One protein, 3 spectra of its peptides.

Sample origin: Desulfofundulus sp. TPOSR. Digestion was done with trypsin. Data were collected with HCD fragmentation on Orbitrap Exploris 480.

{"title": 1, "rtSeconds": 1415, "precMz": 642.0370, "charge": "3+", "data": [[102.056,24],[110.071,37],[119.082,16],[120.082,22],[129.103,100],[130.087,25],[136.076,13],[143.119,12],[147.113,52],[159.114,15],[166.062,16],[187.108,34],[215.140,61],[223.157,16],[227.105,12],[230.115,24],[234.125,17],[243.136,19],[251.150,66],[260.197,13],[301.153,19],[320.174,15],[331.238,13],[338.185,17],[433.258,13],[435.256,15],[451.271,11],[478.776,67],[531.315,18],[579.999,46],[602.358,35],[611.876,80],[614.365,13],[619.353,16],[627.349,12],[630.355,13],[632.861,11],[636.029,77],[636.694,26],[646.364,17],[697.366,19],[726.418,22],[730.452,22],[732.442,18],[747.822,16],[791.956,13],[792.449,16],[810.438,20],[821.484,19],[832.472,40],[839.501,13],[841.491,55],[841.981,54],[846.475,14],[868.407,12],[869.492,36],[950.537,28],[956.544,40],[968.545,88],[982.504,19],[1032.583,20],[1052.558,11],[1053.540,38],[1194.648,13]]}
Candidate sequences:
- EIVERVLEPEKAAEAIK (prob. 90%)
Fragment annotation:
147.113: y1 +K
260.197: y2 +I
331.238: y3 +A
531.315: y5 +AE
602.358: y6 +A
730.452: y7 +K
956.544: y9 +PE
478.776: y9(2+)
791.956: y14(2+)
841.491: y15(2+) +V
243.136: b2 +EI
627.349: b5 +VER
726.418: b6 +V
839.501: b7 +L
968.545: b8 +E
1194.648: b10 +PE
129.103: y1-H2O
130.087: y1-NH3
832.472: y15-H2O(2+)
821.484: b7-H2O
950.537: b8-H2O
102.056: a1
215.140: a2
636.029: prec-H2O(3+)
227.105: internal EP

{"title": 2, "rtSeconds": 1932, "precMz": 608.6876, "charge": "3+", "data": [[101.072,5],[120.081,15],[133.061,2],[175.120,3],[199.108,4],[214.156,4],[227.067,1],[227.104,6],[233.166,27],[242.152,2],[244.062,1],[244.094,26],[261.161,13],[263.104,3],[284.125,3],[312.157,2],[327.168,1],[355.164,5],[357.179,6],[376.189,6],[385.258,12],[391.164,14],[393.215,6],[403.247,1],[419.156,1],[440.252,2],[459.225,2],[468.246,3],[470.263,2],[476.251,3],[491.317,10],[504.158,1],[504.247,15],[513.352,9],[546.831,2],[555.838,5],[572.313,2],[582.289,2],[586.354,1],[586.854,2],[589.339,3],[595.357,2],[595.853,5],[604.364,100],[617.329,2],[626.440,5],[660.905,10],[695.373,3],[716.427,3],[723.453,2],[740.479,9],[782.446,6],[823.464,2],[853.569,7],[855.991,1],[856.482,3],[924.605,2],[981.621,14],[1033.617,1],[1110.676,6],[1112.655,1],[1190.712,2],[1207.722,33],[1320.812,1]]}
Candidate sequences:
- IFDQIPEGALNIKPIR (prob. 99%)
Fragment annotation:
175.120: y1 +R
385.258: y3 +PI
513.352: y4 +K
626.440: y5 +I
740.479: y6 +N
853.569: y7 +L
924.605: y8 +A
981.621: y9 +G
491.317: y9(2+)
1110.676: y10 +E
555.838: y10(2+)
1207.722: y11 +P
604.364: y11(2+)
1320.812: y12 +I
660.905: y12(2+)
782.446: y14(2+) +DQ
855.991: y15(2+) +F
261.161: b2 +IF
376.189: b3 +D
504.247: b4 +Q
617.329: b5 +I
723.453: y6-NH3
546.831: y10-H2O(2+)
1190.712: y11-NH3
595.357: y11-H2O(2+)
595.853: y11-NH3(2+)
716.427: y13-NH3(2+)
233.166: a2
476.251: a4
589.339: a5
199.108: internal PE-CO
214.156: internal QI-CO
227.104: internal PE
242.152: internal QI
244.094: internal DQ
263.104: internal FD
284.125: internal PEG
355.164: internal PEGA
357.179: internal DQI
391.164: internal FDQ
468.246: internal QIPE
582.289: internal PEGALN
101.072: imm Q
120.081: imm F

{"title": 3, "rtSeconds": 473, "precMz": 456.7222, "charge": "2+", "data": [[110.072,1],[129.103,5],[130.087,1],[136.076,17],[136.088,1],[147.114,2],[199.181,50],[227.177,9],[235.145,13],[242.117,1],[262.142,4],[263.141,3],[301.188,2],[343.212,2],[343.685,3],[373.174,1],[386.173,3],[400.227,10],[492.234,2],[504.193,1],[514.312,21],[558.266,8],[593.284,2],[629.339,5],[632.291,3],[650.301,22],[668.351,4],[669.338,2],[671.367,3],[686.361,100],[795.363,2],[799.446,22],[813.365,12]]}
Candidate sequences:
- VYGTTEDK (prob. 99%)
Fragment annotation:
147.114: y1 +K
262.142: y2 +D
492.234: y4 +TE
593.284: y5 +T
650.301: y6 +G
813.365: y7 +Y
263.141: b2 +VY
129.103: y1-H2O
130.087: y1-NH3
373.174: y3-H2O
632.291: y6-H2O
795.363: y7-H2O
235.145: a2
136.076: imm Y

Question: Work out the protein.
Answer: sulfate adenylyltransferase (SAMN02745219_03055, A0A1M6L4S9, Desulfofundulus thermosubterraneus).

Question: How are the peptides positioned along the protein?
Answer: EIVERVLEPEKAAEAIK (10-26), VYGTTEDK (129-136), IFDQIPEGALNIKPIR (316-331).

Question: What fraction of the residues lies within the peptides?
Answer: 41 of 420 amino acid residues (10%).